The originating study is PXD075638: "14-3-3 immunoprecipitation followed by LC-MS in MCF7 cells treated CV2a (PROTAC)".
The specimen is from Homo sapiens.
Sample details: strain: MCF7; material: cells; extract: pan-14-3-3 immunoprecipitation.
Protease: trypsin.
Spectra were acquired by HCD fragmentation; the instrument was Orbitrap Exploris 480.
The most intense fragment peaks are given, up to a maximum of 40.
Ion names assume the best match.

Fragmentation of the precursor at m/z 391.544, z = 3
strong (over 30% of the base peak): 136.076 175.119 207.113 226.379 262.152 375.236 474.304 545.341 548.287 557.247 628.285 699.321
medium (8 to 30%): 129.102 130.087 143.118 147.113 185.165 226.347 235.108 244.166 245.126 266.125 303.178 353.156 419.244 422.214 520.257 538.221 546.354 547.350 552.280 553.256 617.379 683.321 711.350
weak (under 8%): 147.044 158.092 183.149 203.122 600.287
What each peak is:
| m/z | ion |
|---|---|
| 158.09 | y1-NH3+ |
| 175.12 | y1+ |
| 207.11 | internal SF-CO |
| 235.11 | internal SF |
| 245.13 | y2-NH3+ |
| 262.15 | y2+ |
| 266.13 | b2+ |
| 353.16 | b3+ |
| 375.24 | y3+ |
| 474.30 | y4+ |
| 545.34 | y5+ |
| 557.25 | b5+ |
| 600.29 | a6+ |
| 628.29 | b6+ |
| 699.32 | b7+ |
Hits:
- HQSFGAAVLSR, 99%
Calculated monoisotopic mass: 1171.6098 Da
Share of listed intensity explained: 52%
Backbone bonds with an ion: 8 of 10
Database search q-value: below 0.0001
Protein's organism: Homo sapiens
Order taken from the database: H1-Q2, F4-G5